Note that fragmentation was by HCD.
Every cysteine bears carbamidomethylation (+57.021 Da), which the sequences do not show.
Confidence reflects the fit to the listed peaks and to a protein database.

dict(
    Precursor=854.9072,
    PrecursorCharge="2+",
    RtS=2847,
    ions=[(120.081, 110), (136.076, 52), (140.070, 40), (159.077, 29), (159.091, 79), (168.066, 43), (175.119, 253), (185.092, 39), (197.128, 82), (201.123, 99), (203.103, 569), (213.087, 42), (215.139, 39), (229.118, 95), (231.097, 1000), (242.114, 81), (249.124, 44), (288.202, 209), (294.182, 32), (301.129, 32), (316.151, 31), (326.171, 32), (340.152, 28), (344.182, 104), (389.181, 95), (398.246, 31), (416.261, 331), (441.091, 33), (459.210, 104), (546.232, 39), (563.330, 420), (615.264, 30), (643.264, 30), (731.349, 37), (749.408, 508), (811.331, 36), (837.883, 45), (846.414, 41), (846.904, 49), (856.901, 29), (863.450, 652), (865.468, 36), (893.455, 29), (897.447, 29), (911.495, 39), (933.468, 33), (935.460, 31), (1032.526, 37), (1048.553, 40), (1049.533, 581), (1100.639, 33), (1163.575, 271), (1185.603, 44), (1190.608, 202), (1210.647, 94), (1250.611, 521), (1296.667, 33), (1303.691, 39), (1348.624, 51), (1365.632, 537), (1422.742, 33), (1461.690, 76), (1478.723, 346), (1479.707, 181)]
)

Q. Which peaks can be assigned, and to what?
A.
ion	m/z
y1	175.119
y2	288.202
y3	416.261
y4	563.330
y5	749.408
y6	863.450
y7	1049.533
y8	1163.575
y9	1250.611
y10	1365.632
y11	1478.723
b2	231.097
b3	344.182
b4	459.210
y11-NH3	1461.690
y11-NH3(2+)	731.349
b2-H2O	213.087
b3-H2O	326.171
b6-NH3	643.264
a2	203.103
int. LD-CO	201.123
int. LD	229.118
int. NW	301.129
int. LDS	316.151
immonium F	120.081
immonium W	159.091

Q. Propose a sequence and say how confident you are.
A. TELDSNWNWFQLR (confidence 0.99)

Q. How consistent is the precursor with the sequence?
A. We calculate m/z 854.9075, so the error is -0.4 ppm.

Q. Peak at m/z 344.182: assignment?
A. For m/z 344.182, the assignment is b3: the first 3 residues (TEL), charge 1+.

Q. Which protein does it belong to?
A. ADP-ribosylation factor GTPase-activating protein 2 (ARFGAP2, Q8N6H7), residues 66 to 78.

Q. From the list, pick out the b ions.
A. b2, b3 and b4.